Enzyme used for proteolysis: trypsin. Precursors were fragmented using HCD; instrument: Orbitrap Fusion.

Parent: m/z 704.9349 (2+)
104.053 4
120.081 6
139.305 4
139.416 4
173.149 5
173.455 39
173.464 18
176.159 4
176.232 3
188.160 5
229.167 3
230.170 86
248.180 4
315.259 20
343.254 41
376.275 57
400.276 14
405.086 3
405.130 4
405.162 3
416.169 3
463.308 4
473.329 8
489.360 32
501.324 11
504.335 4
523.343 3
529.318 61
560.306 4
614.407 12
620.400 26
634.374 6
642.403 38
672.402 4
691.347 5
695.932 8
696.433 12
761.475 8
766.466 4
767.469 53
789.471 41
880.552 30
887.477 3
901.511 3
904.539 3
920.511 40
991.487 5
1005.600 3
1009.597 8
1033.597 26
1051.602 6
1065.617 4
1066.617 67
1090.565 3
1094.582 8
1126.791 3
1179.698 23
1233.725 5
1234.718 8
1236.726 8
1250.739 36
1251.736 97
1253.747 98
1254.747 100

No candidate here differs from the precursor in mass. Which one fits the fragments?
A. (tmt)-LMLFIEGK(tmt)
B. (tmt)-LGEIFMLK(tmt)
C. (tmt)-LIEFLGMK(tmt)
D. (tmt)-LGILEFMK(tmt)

B
The b and y ion matches total 4 for A, 14 for B, 4 for C and 6 for D.

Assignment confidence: 0.99
Ion assignments: y1+ (376.275); y2+ (489.360); y3+ (620.400); y4+ (767.469); y5+ (880.552); y6+ (1009.597); y7+ (1066.617); b1+ (343.254); b2+ (400.276); b3+ (529.318); b4+ (642.403); b5+ (789.471); b6+ (920.511); b7+ (1033.597); a1+ (315.259); a3+ (501.324); a4+ (614.407); a5+ (761.475); a7+ (1005.600); precursor-H2O++ (695.932); imm. M (104.053); imm. F (120.081); whole tag (230.170); precursor-H2O++ isotope (696.433)